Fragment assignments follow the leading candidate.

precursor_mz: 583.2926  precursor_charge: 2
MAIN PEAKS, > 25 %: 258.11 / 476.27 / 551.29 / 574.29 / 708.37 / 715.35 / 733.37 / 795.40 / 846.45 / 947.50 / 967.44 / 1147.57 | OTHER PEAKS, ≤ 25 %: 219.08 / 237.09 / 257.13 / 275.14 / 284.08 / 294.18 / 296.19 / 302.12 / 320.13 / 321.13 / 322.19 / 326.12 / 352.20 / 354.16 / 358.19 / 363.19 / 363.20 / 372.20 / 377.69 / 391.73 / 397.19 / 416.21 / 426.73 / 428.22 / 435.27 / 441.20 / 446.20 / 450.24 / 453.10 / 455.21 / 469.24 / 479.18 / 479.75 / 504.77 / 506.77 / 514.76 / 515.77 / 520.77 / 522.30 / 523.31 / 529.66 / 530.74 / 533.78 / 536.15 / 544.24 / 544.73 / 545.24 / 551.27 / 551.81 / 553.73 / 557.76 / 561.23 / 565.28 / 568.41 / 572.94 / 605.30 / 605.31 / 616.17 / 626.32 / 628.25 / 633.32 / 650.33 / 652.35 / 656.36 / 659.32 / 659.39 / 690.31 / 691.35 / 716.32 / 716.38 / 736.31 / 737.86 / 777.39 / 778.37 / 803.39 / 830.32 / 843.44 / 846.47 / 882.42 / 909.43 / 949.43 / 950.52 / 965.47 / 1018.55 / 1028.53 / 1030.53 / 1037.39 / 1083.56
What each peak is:
ion	m/z
b2	219.08
b3-H2O	302.12
b3	320.13
y6-H2O²⁺	358.19
y3	363.19
y4	476.27
b5-NH3	544.24
parent-CH4SO²⁺	551.29
parent-H2O²⁺	574.29
y5	605.31
b6	690.31
y6	733.37
b7	803.39
y7	846.45
y8	947.50
y9	1018.55
Putative peptide: M(+15.99)ATIQELTDK 99%
Molecular formula: C48H84N12O19S
Mass error: +0.9 ppm
Matched intensity: 34%
Backbone bonds with an ion: 7 of 9
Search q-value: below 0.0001
Species: Caulobacter vibrioides
Stretches of unproven order: T8-K10

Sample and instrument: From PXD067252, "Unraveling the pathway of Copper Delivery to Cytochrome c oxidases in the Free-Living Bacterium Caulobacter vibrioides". The material is from Caulobacter vibrioides NA1000. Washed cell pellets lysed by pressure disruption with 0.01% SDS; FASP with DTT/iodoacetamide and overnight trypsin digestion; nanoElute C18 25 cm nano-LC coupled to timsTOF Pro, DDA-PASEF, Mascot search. The sample: strain: NA1000; material: whole cells. Proteins were cut into peptides with trypsin. The mass spectrometer was timsTOF Pro.